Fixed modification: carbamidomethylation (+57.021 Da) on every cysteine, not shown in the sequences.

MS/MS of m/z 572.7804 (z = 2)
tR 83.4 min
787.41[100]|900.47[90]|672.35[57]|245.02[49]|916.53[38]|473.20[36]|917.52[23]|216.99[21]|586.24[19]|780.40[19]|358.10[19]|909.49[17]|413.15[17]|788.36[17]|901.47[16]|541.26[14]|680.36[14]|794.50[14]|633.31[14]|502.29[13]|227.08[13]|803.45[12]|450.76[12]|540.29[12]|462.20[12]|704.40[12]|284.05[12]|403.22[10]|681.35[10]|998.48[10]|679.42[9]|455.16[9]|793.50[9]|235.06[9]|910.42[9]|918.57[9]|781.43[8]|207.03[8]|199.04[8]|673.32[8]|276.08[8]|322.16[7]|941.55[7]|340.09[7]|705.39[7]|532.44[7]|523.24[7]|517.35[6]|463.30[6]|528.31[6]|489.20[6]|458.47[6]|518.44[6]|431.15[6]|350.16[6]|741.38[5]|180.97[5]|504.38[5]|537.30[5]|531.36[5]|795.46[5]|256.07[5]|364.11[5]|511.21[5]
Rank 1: DELDLPWEK (very high, 99%)
Mods: none; Precursor mass error: +1.3 ppm; Intensity explained: 54%; Protein match: Methionine adenosyltransferase (metK, Q600K5); Order taken from the database: D1-E2
Matched peaks: y6 (787.41); y7 (900.47); y5 (672.35); b2 (245.02); b4 (473.20); a2 (216.99); b5 (586.24); b3 (358.10); y6 M+1 (788.36); y7 M+1 (901.47); y4-H2O (541.26); b2-H2O (227.08); y7^2 (450.76); y3 (462.20); b8 (998.48); b4-H2O (455.16); y5 M+1 (673.32); y2 (276.08); b3-H2O (340.09)

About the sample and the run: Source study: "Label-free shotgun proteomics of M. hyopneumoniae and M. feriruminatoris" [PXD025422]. The study covers Mesomycoplasma hyopneumoniae 232 and Mycoplasma feriruminatoris. The sample: strain: 232; material: cells; medium: Hayflick medium without glucose with 0.5% sodium pyruvate; time: 48 h growth. The protease here was trypsin. MS instrument: LTQ Orbitrap Velos | fragmentation: CID. Fragment m/z values are accurate only to about 0.5.